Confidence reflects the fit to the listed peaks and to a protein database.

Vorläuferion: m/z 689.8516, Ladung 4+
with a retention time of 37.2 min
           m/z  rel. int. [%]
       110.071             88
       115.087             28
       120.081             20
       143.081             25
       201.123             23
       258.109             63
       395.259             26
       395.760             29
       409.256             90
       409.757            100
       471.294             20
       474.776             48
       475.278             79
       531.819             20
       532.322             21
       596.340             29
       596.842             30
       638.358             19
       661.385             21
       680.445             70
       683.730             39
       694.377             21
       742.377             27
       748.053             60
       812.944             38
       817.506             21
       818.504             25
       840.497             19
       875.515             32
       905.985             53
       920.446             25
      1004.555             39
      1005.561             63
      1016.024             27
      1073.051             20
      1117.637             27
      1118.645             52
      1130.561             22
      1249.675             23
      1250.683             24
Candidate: AADLGSPNGYWGLAHLYRLGPDGVEK 0.90
Elemental formula: C125H186N34O37; Theoretical neutral mass: 2755.3718 Da; Precursor mass error: +2.0 ppm; Bond coverage: 7 of 25; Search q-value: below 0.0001; Protein match: Sel1 domain protein repeat-containing protein (Amuc_1404, B2UKV4); Species: Akkermansia muciniphila; Measured neutral mass: 2755.377 Da; Stretches of unproven order: L4-S6, G9-Y10, G12-K26
Interpreted peaks: y15++ 812.944, y16++ 905.985, y18++ 1016.024, y19++ 1073.051, y20+++ 748.053, b2+ 143.081, b3+ 258.109, a2+ 115.087, imm. H 110.071
Further peaks fit a co-eluting peptide: TIRIPVHMIETINKLMR, charge 3, m/z 689.07; its peaks: y5+ 661.385, b6+ 680.445, b7+ 817.506, y7+ 875.515, y8+ 1004.555, y9+ 1117.637

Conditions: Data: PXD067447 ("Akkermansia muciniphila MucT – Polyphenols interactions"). Origin (species): Akkermansia muciniphila ATCC BAA-835. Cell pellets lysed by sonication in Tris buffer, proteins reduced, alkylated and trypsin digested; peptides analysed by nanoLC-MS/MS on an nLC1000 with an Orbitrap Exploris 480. Experimental condition: strain: MucT (ATCC BAA-835); material: cells; medium: basal medium; treatment: vehicle control; time: 12 h. Proteolysis was carried out with trypsin. Instrument and fragmentation method: Orbitrap Exploris 480, HCD.